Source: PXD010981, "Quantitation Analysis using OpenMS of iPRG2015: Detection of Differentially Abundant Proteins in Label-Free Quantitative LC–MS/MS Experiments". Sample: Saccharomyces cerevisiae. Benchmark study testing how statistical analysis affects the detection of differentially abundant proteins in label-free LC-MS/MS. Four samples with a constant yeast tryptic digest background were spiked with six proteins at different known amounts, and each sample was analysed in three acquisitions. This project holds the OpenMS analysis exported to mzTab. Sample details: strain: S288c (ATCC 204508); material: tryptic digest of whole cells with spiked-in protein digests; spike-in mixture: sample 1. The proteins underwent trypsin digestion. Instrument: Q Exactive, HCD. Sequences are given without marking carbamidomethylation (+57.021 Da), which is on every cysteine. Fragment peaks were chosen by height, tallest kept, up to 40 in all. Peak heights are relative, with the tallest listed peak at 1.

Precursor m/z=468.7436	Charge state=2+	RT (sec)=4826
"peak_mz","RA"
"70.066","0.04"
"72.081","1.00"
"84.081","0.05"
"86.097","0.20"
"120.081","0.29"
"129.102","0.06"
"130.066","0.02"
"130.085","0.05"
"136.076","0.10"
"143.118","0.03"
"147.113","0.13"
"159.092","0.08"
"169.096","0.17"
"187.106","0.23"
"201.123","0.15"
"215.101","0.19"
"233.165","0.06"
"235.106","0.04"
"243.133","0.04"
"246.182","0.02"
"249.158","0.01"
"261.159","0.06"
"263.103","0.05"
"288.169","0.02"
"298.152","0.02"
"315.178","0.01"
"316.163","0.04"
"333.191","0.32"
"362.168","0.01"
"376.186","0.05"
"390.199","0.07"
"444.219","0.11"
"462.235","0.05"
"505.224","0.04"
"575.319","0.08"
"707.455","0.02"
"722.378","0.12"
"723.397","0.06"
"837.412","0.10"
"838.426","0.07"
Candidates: {"VDFLEWK": "99%"}
Intensity explained: 83%
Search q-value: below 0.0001
Source protein: U3 small nucleolar ribonucleoprotein protein IMP3 (IMP3, P32899)
Protein positions: 16-22
Taxon: Saccharomyces cerevisiae
Order not shown by the fragments: none
Interpreted peaks: immonium V = 72.081 | immonium K-NH3 = 84.081 | immonium L/I = 86.097 | immonium F = 120.081 | y1-H2O = 129.102 | y1-NH3 = 130.085 | y1 = 147.113 | immonium W = 159.092 | a2 = 187.106 | b2 = 215.101 | int(FL-CO) = 233.165 | int(DF-CO) = 235.106 | int(LE) = 243.133 | int(FL) = 261.159 | int(DF) = 263.103 | y2-H2O = 315.178 | y2-NH3 = 316.163 | y2 = 333.191 | b3 = 362.168 | int(DFL) = 376.186 | int(FLE) = 390.199 | y3-H2O = 444.219 | y3 = 462.235 | int(DFLE) = 505.224 | y4 = 575.319 | y5 = 722.378 | y6 = 837.412